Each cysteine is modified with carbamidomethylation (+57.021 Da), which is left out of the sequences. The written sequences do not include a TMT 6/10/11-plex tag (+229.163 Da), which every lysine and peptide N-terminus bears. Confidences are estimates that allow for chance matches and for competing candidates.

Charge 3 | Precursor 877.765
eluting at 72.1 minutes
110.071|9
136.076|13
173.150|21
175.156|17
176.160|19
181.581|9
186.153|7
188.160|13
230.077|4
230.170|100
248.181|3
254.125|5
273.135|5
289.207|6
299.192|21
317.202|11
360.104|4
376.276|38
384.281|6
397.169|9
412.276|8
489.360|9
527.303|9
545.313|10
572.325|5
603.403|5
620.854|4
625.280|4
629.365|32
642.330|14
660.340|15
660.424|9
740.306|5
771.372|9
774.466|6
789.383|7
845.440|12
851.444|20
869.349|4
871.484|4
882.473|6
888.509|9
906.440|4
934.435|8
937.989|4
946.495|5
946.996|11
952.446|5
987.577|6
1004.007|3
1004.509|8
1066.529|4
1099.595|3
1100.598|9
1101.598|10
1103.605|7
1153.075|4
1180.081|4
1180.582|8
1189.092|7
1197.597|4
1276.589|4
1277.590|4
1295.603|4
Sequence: S(ph)IDDEYINDNRVNNGNIK
Reliability: near certain, 99%
Theoretical neutral mass: 2630.2743 Da
Explained intensity: 53%
Bonds covered: 12 of 17
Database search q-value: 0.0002
Protein: U3 small nucleolar RNA-associated protein 21, putative (PF3D7_1357700, A0A5K1K903)
Position in protein: 77-94
Taxon: Plasmodium falciparum
Measured neutral mass: 2630.273 Da
Order not shown by the fragments: I2-D3, Y6-D9, N10-R11
Marked peaks: y1+ (376.276); y2+ (489.360); y3+ (603.403); y4+ (660.424); y5+ (774.466); y6+ (888.509); y7+ (987.577); y9++ (629.365); y14++ (946.495); y15++ (1004.007); b1+ (397.169); b3+ (625.280); b4+ (740.306); b5+ (869.349); y6-NH3+ (871.484); y9-NH3++ (620.854); y14-NH3++ (937.989); b2-H3PO4+ (412.276); b3-H3PO4+ (527.303); b4-H3PO4+ (642.330); b5-H3PO4+ (771.372); b6-H3PO4+ (934.435); b9-H3PO4+ (1276.589); internal DDE (360.104); Y immonium (136.076); tag ion (230.170); y14++ isotope (946.996); y15++ isotope (1004.509); b9-H3PO4+ isotope (1277.590)

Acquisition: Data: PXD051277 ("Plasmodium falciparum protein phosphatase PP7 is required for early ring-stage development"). The sample was sourced from Plasmodium falciparum 3D7. Experimental condition: strain: 3D7 DiCre PP7-HA:loxP; material: schizonts (saponin-lysed parasite pellet); medium: RPMI 1640 with Albumax II in human erythrocytes; extract: SMOAC phosphopeptide enrichment, basic reversed-phase fractionation; tmt channels: vehicle (DMSO) vs rapamycin-induced PP7 disruption, 5 each; fraction: fraction 4. The proteins underwent trypsin digestion. MS instrument: Orbitrap Eclipse | fragmentation: HCD.